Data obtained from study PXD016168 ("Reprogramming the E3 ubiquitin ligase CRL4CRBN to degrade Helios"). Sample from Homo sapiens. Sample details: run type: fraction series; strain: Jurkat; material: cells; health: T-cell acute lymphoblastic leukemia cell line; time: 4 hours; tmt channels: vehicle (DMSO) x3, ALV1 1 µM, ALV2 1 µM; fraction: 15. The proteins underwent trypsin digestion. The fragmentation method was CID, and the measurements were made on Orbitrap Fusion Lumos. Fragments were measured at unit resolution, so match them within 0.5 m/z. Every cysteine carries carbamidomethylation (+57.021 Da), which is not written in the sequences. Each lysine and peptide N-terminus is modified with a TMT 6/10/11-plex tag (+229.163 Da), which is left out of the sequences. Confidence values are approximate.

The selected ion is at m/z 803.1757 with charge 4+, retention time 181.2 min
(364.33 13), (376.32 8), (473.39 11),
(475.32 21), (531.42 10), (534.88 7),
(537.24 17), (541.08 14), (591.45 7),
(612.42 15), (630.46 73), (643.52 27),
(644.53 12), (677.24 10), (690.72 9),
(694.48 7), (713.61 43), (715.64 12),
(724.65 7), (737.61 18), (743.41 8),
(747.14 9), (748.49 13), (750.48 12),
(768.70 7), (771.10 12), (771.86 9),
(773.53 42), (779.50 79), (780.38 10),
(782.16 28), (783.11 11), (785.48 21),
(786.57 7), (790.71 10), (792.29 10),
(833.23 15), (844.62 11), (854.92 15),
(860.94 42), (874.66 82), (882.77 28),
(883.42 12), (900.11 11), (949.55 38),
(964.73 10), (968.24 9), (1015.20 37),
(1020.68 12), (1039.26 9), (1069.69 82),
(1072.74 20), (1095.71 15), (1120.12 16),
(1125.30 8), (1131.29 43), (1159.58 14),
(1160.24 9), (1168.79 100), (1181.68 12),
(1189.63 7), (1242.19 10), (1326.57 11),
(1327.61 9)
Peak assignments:
| m/z | ion |
|---|---|
| 475.32 | y8^2 |
| 531.42 | b3 |
| 612.42 | b4-H2O |
| 630.46 | b4 |
| 643.52 | y18^3 |
| 713.61 | y20^3 |
| 743.41 | y14^2 |
| 747.14 | y21^3 |
| 779.50 | y22^3 |
| 860.94 | y24^3 |
| 874.66 | b6 |
| 900.11 | y17^2 |
| 949.55 | y8 |
| 964.73 | y18^2 |
| 1020.68 | y9 |
| 1039.26 | b18^2 |
| 1069.69 | y20^2 |
| 1072.74 | b8 |
| 1095.71 | b19^2 |
| 1120.12 | y21^2 |
| 1131.29 | b20^2 |
| 1168.79 | y22^2 |
| 1242.19 | y23^2 |
Matches:
1. TLSVPFPTPLEAEIAHGSLAPDAEPHQR (prob. 99%)
Monoisotopic mass: 3208.6720 Da
Precursor error: +0.5 ppm
Share of listed intensity explained: 59%
Organism: Homo sapiens